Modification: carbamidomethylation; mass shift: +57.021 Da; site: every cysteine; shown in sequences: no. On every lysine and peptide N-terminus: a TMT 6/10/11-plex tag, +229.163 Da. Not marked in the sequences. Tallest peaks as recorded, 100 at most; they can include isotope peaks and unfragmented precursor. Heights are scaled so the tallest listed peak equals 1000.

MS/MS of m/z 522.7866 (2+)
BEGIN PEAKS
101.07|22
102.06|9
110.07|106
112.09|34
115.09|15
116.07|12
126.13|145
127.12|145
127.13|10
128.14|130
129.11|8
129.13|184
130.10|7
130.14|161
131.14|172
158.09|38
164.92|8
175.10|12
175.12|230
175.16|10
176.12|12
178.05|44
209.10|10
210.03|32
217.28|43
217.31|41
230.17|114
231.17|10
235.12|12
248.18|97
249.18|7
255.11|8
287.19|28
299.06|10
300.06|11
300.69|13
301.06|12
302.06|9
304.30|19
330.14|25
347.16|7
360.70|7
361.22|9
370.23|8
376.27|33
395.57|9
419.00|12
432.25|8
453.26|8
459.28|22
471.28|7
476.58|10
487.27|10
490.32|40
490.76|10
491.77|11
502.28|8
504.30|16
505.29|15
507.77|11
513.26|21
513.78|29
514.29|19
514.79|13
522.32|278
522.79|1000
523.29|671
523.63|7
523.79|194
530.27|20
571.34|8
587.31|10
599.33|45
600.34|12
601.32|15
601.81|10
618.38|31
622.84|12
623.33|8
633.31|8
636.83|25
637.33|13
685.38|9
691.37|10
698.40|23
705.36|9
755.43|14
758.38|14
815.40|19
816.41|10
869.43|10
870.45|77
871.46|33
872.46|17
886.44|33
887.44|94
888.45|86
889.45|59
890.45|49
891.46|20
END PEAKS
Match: GPSQVGDR [95%]
Theoretical neutral mass: 1043.5563 Da | Error: +2.3 ppm | Neutral mass: 1043.559 Da | Order not fixed by the main ion series: P2-S3
Fragment ions: 522.79 = precursor²⁺, 523.29 = precursor²⁺+i, 175.12 = y1, 523.79 = precursor²⁺+2i, 129.13 = tag reporter, 131.14 = tag reporter, 130.14 = tag reporter, 126.13 = tag reporter, 127.12 = tag reporter, 128.14 = tag reporter, 230.17 = cleaved tag, 870.45 = b7, 599.33 = b4, 158.09 = y1-NH3, 112.09 = Imm-R-NH3, 871.46 = b7+i, 513.78 = precursor-H2O²⁺, 287.19 = b1, 330.14 = y3-NH3, 698.40 = b5, 101.07 = Imm-Q, 514.29 = precursor-H2O²⁺+i, 872.46 = b7+2i, 758.38 = y7, 755.43 = b6, 514.79 = precursor-H2O²⁺+2i, 600.34 = b4+i, 176.12 = y1+i, 231.17 = cleaved tag+i, 127.13 = tag reporter, 129.11 = Imm-R, 571.34 = a4, 453.26 = b3-H2O, 471.28 = b3, 347.16 = y3

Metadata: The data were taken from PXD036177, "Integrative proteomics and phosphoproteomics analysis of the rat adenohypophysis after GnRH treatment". Organism(s): Rattus norvegicus. Sample conditions: material: adenohypophysis; multiplexed conditions: negative control and GnRH (gonadorelin) treated. Digestion protease: trypsin. Peptides were fragmented with HCD and the spectra were recorded on Q Exactive HF.